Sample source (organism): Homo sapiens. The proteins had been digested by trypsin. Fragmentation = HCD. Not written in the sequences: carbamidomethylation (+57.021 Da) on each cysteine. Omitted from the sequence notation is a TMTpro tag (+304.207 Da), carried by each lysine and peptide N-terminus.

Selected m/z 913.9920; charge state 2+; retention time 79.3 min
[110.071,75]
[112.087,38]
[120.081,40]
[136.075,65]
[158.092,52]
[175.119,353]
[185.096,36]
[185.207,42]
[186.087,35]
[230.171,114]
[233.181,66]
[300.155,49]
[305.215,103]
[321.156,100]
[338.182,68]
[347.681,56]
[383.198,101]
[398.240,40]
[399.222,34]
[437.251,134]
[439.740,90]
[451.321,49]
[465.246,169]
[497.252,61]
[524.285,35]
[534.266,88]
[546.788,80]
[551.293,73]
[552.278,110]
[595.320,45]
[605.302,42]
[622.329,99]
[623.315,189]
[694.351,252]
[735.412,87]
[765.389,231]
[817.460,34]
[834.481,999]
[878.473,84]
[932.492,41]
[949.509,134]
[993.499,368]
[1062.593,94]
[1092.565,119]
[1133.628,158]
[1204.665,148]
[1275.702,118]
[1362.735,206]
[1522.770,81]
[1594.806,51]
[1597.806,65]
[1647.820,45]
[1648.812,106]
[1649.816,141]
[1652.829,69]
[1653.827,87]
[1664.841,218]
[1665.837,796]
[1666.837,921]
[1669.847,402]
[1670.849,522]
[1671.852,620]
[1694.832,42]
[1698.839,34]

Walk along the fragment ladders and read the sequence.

A neutral mass of 1825.969 Da follows from the precursor at m/z 913.9920 with charge 2+.

Reading from the C-terminal end, the y series starts at water plus a proton (19.018):
y1 175.119: +156.101 = R
y2 338.182: +163.063 = Y
y3 437.251: +99.069 = V
y4 551.293: +114.042 = N
y5 622.329: +71.036 = A
y6 735.412: +113.083 = L/I
y7 834.481: +99.069 = V
y8 949.509: +115.028 = D
y9 1062.593: +113.084 = L/I
y10 1133.628: +71.035 = A
y11 1204.665: +71.037 = A
y12 1275.702: +71.037 = A
y13 1362.735: +87.033 = S
Beyond the last y ion, up to the whole peptide (MH+): 464.24 = C(+57.02) with the terminal +304.21

Series: b; read from: N-terminus; start: a proton (1.007):
b1 465.246: +464.239 = C(+57.02) with the terminal +304.21
b2 552.278: +87.032 = S
b3 623.315: +71.037 = A
b4 694.351: +71.036 = A
b5 765.389: +71.038 = A
b6 878.473: +113.084 = L/I
b7 993.499: +115.026 = D
b8 1092.565: +99.066 = V

Match = CSAAALDVLANVYR, mass (calc.) = 1825.968 Da. The mass differences alone cannot distinguish L from I.

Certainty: 99%
Marked peaks: immonium R-NH3 (112.087) | immonium Y (136.075) | y1-NH3+ (158.092) | y1+ (175.119) | internal AN (186.087) | internal ALD (300.155) | intact tag (305.215) | y2-NH3+ (321.156) | y2+ (338.182) | internal VLAN (398.240) | internal ALDV (399.222) | y3+ (437.251) | b1+ (465.246) | a2+ (524.285) | b2-H2O+ (534.266) | y4+ (551.293) | b2+ (552.278) | a3+ (595.320) | b3-H2O+ (605.302) | y5+ (622.329) | b3+ (623.315) | b4+ (694.351) | y6+ (735.412) | b5+ (765.389) | y7-NH3+ (817.460) | y7+ (834.481) | b6+ (878.473) | y8-NH3+ (932.492) | y8+ (949.509) | b7+ (993.499) | y9+ (1062.593) | b8+ (1092.565) | y10+ (1133.628) | y11+ (1204.665) | y12+ (1275.702) | y13+ (1362.735)